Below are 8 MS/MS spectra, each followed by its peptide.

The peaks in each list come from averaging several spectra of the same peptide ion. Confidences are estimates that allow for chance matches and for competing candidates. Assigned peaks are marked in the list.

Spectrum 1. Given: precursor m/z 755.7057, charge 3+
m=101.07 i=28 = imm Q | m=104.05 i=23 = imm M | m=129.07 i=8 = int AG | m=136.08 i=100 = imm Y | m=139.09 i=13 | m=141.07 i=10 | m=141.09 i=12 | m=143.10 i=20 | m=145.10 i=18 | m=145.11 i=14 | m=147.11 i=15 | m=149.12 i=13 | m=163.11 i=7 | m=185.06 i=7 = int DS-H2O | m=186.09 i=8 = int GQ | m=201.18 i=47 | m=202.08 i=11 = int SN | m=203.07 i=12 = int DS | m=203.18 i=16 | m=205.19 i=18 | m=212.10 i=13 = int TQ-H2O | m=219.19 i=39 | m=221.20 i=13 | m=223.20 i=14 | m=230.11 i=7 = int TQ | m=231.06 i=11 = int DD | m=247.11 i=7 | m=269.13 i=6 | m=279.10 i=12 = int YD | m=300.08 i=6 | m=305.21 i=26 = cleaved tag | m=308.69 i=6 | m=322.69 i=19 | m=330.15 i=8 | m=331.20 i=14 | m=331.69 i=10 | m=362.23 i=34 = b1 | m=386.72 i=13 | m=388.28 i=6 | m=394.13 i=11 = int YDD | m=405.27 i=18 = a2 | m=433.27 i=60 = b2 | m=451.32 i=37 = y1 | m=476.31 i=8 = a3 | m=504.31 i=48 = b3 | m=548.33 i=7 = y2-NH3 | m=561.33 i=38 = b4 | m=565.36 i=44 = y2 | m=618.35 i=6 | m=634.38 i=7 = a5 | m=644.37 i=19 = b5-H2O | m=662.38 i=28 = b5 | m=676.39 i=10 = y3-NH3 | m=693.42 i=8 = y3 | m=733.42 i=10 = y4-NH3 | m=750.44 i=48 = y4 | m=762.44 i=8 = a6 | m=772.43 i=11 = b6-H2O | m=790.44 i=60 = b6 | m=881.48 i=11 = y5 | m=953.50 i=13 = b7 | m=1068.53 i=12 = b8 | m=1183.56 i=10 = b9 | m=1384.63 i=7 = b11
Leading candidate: [iTRAQ8plex]-GAAGTQYDDSNMGQNK[iTRAQ8plex] - 99%
Backbone bonds with an ion: 14 of 15

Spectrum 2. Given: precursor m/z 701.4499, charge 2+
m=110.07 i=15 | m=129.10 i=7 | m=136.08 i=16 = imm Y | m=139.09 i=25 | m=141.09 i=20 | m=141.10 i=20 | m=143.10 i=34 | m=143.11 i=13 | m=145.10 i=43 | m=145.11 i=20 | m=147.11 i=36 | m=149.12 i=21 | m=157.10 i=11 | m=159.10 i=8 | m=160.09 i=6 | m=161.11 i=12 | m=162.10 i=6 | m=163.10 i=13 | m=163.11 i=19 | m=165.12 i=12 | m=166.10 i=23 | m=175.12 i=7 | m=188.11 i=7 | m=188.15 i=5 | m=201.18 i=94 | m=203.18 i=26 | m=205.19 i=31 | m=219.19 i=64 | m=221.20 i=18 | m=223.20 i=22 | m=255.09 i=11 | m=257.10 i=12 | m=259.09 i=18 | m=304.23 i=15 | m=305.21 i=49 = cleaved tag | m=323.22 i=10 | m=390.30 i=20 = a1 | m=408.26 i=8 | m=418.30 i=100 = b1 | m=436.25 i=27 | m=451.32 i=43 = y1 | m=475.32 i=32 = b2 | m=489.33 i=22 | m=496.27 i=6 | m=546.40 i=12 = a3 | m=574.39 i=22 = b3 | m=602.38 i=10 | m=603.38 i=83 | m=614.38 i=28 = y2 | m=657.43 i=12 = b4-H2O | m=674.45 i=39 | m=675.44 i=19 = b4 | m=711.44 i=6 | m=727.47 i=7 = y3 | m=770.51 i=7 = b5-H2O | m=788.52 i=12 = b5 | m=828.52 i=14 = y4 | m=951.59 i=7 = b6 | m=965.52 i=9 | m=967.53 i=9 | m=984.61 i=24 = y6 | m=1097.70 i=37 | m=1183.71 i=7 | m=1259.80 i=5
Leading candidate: [iTRAQ8plex]-IGVTIYK[iTRAQ8plex] - 99%
Backbone bonds with an ion: 6 of 6

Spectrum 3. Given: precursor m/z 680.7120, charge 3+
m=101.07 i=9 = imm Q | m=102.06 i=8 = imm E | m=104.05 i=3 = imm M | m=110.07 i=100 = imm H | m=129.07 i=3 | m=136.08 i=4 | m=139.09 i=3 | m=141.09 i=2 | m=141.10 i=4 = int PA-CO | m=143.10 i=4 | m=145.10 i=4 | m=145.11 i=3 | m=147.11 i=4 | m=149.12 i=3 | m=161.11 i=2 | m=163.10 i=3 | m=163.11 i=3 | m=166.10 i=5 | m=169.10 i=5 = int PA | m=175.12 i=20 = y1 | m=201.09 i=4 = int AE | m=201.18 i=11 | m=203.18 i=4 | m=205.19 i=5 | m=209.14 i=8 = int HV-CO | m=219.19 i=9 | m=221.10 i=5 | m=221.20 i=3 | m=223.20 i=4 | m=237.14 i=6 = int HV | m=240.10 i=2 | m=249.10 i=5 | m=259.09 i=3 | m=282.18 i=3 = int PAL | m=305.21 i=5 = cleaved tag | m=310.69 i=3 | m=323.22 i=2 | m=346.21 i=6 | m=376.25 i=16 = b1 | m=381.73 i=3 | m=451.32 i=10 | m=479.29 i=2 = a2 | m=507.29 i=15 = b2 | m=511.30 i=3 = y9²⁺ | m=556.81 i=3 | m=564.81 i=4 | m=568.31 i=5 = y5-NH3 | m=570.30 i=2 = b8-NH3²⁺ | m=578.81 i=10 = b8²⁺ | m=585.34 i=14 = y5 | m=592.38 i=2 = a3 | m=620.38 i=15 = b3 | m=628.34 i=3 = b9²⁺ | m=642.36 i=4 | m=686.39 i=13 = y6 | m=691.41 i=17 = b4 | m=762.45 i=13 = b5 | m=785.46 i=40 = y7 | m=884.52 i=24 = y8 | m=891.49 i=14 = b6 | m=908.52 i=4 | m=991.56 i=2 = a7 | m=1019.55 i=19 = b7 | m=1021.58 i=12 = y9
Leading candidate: [iTRAQ8plex]-AMLAAEQHVVTPALER - 99%
Backbone bonds with an ion: 12 of 15

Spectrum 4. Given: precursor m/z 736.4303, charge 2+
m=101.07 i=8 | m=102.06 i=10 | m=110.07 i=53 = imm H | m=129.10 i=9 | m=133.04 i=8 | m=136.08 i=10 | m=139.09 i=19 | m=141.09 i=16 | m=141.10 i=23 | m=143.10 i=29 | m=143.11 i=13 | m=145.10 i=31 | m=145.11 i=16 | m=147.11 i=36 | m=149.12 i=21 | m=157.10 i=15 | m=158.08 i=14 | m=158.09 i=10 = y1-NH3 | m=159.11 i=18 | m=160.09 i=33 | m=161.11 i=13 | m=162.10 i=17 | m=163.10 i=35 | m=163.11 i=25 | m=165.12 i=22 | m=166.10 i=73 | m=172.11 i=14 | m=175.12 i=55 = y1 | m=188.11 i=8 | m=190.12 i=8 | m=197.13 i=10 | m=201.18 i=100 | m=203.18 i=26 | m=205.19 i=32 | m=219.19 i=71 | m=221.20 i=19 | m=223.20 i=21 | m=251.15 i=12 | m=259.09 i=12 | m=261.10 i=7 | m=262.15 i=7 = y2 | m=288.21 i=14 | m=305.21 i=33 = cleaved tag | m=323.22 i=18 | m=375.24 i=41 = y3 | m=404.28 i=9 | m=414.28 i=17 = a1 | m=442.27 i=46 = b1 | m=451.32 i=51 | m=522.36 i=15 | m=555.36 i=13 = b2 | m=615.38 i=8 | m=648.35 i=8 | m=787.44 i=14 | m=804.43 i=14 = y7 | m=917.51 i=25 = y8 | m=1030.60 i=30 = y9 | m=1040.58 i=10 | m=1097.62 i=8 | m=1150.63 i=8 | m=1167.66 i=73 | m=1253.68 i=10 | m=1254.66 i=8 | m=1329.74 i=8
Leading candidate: [iTRAQ8plex]-HIISINDLSR - 99%
Backbone bonds with an ion: 6 of 9

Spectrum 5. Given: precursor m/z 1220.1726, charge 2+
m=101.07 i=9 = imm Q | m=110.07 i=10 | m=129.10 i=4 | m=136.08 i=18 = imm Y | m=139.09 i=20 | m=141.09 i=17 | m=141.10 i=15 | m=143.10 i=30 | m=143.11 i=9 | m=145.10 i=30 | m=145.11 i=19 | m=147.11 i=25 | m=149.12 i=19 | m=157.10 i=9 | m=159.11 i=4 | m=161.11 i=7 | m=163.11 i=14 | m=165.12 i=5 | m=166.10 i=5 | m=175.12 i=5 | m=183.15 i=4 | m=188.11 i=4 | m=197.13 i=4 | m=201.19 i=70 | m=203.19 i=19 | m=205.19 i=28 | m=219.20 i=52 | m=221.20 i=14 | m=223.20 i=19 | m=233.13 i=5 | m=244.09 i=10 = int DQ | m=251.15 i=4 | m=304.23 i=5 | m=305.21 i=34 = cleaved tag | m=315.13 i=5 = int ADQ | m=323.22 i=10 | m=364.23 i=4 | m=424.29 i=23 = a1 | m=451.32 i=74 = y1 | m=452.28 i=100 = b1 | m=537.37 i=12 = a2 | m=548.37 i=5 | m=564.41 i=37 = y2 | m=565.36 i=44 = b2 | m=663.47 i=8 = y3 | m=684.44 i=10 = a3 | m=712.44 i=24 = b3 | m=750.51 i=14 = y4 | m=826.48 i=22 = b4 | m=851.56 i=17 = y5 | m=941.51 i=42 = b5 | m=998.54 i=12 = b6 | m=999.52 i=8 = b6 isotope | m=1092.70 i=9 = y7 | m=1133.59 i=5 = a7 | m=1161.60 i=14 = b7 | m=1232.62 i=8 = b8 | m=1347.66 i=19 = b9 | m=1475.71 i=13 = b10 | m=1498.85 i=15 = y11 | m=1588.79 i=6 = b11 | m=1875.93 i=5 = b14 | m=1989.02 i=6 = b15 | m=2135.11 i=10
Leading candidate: [iTRAQ8plex]-FLFNN[Deamidated]GYADQITSVLK[iTRAQ8plex] - 99%
Backbone bonds with an ion: 15 of 15

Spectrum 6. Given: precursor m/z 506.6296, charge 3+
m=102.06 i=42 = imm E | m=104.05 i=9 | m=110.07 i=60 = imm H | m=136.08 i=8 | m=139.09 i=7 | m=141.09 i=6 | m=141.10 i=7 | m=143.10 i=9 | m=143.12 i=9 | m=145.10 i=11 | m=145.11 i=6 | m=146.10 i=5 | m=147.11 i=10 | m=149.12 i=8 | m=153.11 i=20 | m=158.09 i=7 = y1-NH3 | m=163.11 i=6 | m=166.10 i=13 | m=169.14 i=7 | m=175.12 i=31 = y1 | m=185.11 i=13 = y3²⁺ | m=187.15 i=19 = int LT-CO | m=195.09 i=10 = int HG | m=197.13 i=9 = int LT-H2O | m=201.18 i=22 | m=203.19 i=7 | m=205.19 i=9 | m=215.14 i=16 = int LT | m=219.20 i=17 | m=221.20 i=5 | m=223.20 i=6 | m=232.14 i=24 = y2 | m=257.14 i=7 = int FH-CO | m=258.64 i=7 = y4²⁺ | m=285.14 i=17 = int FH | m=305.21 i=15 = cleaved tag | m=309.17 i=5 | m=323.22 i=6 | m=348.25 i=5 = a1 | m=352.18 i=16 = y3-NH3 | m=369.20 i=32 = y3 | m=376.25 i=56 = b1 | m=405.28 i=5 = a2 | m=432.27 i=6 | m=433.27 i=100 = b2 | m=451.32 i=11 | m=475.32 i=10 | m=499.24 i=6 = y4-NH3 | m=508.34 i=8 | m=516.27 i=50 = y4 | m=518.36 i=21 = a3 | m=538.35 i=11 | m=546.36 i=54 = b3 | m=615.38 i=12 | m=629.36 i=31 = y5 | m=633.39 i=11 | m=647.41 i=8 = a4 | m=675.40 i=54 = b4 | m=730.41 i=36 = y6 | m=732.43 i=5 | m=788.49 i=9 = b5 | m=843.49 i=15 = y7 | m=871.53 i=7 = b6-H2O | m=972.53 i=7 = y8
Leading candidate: [iTRAQ8plex]-AGIELTLFHGR - 99%
Backbone bonds with an ion: 10 of 10

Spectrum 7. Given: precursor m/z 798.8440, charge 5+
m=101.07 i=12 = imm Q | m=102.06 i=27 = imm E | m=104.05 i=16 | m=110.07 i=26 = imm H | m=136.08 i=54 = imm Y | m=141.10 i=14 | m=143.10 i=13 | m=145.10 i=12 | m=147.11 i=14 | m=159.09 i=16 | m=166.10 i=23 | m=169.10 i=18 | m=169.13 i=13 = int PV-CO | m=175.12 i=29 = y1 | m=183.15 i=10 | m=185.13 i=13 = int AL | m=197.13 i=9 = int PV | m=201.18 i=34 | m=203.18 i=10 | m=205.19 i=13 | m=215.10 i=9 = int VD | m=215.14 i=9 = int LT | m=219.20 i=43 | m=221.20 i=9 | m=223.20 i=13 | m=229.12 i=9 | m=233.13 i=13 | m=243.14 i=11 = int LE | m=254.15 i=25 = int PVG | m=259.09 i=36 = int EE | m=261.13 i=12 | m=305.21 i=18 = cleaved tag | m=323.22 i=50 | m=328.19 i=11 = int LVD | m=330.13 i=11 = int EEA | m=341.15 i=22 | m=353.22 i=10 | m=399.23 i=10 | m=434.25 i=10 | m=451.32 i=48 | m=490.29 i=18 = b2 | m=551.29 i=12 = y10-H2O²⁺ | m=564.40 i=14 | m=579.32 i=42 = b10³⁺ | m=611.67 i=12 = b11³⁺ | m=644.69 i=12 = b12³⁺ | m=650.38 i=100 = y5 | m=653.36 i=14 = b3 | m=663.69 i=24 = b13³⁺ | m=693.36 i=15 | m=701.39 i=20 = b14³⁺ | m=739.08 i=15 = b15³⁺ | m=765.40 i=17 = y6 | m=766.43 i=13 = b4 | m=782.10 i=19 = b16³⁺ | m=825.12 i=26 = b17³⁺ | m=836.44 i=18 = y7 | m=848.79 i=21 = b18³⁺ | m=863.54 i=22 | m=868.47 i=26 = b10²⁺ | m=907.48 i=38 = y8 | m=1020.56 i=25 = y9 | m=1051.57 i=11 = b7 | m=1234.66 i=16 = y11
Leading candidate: [iTRAQ8plex]-GQYLTPSK[iTRAQ8plex]HN[Deamidated]PVGLLEEALVDVIAADPIHQR - 99%
Backbone bonds with an ion: 20 of 30

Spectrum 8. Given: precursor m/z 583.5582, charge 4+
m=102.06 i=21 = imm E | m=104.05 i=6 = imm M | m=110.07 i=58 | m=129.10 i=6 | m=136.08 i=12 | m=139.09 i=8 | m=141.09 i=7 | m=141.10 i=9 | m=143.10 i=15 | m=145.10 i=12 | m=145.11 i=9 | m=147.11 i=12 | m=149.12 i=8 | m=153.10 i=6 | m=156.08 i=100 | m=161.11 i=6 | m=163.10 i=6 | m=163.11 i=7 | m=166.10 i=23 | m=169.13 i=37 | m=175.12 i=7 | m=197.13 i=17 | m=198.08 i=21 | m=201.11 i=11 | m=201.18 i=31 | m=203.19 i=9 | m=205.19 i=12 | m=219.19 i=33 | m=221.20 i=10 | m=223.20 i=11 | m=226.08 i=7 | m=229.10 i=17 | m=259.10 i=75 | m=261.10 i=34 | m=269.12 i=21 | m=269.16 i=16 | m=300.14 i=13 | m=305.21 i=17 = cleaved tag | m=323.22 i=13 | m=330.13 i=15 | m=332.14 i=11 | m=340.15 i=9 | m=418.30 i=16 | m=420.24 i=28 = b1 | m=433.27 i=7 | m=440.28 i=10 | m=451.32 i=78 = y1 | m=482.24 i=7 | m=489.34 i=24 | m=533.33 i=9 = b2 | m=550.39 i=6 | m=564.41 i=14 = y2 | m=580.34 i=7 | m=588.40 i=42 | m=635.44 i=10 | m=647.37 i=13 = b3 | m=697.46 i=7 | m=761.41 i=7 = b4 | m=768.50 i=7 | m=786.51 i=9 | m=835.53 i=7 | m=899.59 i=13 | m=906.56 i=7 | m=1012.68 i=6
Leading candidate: [iTRAQ8plex]-DLNNESTPMAFENIK[iTRAQ8plex] - 90%
Backbone bonds with an ion: 6 of 14

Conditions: Sample species: Escherichia coli. Fragmentation method: HCD.